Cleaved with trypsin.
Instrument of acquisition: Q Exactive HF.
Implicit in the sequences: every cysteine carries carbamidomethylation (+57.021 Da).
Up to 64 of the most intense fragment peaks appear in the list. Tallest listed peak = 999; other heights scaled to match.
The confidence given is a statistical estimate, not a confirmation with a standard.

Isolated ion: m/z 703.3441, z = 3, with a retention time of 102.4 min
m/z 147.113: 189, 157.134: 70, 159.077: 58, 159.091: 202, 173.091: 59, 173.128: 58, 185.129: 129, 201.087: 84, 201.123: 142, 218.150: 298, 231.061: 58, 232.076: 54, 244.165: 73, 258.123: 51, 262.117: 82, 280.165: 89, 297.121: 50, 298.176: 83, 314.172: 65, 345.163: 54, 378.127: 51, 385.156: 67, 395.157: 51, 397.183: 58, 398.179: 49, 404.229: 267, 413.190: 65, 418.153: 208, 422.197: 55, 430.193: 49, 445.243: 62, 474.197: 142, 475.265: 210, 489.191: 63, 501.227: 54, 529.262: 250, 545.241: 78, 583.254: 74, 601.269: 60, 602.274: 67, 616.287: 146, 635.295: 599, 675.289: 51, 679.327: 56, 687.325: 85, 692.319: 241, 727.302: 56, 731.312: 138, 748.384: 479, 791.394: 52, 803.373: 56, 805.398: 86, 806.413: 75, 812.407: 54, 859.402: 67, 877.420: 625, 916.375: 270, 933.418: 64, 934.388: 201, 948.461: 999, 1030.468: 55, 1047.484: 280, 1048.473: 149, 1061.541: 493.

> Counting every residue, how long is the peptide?
19 residues in total.

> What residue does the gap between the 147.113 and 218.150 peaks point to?
Observed difference: 71.037. Matching residue: alanine (A). Residue mass: 71.037.

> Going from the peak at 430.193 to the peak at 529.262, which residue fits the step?
They sit 99.069 apart, and that matches valine (V) (residue mass 99.068).

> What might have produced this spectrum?
DKDAVSACSLLAEICAWAK (prob. 0.99)

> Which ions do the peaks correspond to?
y(8) at 948.46, y(7) at 877.42, y(5) at 635.30, y(9) at 1061.54, y(6) at 748.38, y(2) at 218.15, b(10) at 1047.48, b(9)-H2O at 916.38, y(3) at 404.23, b(5) at 529.26, y(4) at 475.27, int. CAW at 418.15, imm W at 159.09, b(9) at 934.39, y(1) at 147.11, b(6) at 616.29, y(2)-NH3 at 201.12, int. LA at 185.13, b(7) at 687.33, int. AE at 201.09, int. LA-CO at 157.13, y(7)-H2O at 859.40, int. LAE at 314.17, int. CAWA at 489.19, int. AE-CO at 173.09, int. SA at 159.08, int. AC at 232.08, int. AW at 258.12, b(4) at 430.19

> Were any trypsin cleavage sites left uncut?
1 missed: after K2.

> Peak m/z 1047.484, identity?
For m/z 1047.484, the assignment is b(10): the first 10 residues (DKDAVSACSL), charge 1+.

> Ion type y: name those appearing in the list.
y1, y2, y3, y4, y5, y6, y7, y8 and y9.